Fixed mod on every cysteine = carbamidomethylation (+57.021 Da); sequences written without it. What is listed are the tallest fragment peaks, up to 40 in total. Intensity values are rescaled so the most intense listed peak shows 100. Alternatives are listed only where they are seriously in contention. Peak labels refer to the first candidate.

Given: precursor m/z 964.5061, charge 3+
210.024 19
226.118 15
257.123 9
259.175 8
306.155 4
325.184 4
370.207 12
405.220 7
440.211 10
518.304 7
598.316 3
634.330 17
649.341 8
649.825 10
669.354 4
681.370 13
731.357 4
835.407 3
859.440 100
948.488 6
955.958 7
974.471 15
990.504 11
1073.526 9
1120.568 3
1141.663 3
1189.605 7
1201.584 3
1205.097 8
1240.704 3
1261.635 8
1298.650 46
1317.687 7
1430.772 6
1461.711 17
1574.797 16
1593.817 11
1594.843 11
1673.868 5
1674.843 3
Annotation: {"634.330": "y6+", "859.440": "y8+", "974.471": "y9+", "1073.526": "y10+", "1201.584": "y11+", "1298.650": "y12+", "649.825": "y12++", "1461.711": "y13+", "731.357": "y13++", "1574.797": "y14+", "1673.868": "y15+", "1205.097": "y22++", "1261.635": "y23++", "370.207": "b4+", "598.316": "b6+", "669.354": "b7+", "1317.687": "b13+", "1430.772": "b14+", "1593.817": "b15+", "1120.568": "b21-H2O++", "226.118": "PQ internal", "257.123": "AGQ internal", "306.155": "PAH internal", "325.184": "PQV internal", "405.220": "PAHV internal", "440.211": "PQVD internal", "518.304": "PAHVI internal", "681.370": "PAHVIY internal"}
Best hit: LAGQLDALMPAHVIYPQVDPQPAGFSR
P(correct): 90%
Modifications: none | Formula: C131H203N35O37S | Theoretical neutral mass: 2890.4800 Da | Explained intensity: 81% | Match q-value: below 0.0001 | From protein: Beta-hexosaminidase (nagZ, Q9HZK0) | Location: 198-224 | Species: Pseudomonas aeruginosa | Measured neutral mass: 2890.496 Da | Residues whose order the peaks leave open: L1-Q4, L8-H12, P20-Q21, P22-R27

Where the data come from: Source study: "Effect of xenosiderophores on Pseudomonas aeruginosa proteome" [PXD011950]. The material is from Pseudomonas aeruginosa PAO1. Recorded for this sample: strain: PAO1; material: cell lysate; medium: iron-starvation medium. Enzyme: trypsin. The instrument used was Q Exactive.